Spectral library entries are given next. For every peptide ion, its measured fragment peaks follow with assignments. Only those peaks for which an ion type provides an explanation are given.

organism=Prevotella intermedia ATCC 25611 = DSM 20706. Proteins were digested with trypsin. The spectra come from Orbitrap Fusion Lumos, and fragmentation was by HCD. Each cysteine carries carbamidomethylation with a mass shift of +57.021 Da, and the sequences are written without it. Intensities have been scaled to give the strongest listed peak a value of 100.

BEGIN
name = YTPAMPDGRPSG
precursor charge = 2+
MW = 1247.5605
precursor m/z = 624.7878
MZ	height	label
104.053	5	imm. M
136.076	19	imm. Y
141.102	10	int PA-CO
169.097	50	int PA
237.123	16	a2
260.124	3	y3
265.118	8	b2
270.145	3	int TPA
300.138	15	int PAM
343.167	7	y7++
408.687	7	y8++
426.209	2	int PDGR
433.209	4	b4
473.247	21	y5
492.732	22	y10++
543.254	2	y11++
546.243	2	b5-H2O
588.274	5	y6
685.326	100	y7
816.366	26	y8
887.404	16	y9
984.456	37	y10
END
Match confidence: 0.99

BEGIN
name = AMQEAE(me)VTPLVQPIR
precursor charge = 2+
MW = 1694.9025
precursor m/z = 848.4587
MZ	height	label
101.070	8	imm. Q
175.089	12	a2
175.118	7	y1
203.085	6	b2
230.113	5	int QE-CO
258.108	21	int QE
260.106	7	int MQ
311.135	4	int QEA-H2O
329.146	17	int QEA
331.143	20	b3
385.255	14	y3
389.148	4	int MQE
432.190	5	a4
443.159	6	b4-NH3
460.185	15	b4
513.315	13	y4
531.222	10	b5
612.379	6	y5
674.283	10	b6
822.520	92	y7
923.567	100	y8
1022.636	77	y9
1165.695	62	y10
1236.731	48	y11
1365.773	30	y12
END
Match confidence: 0.90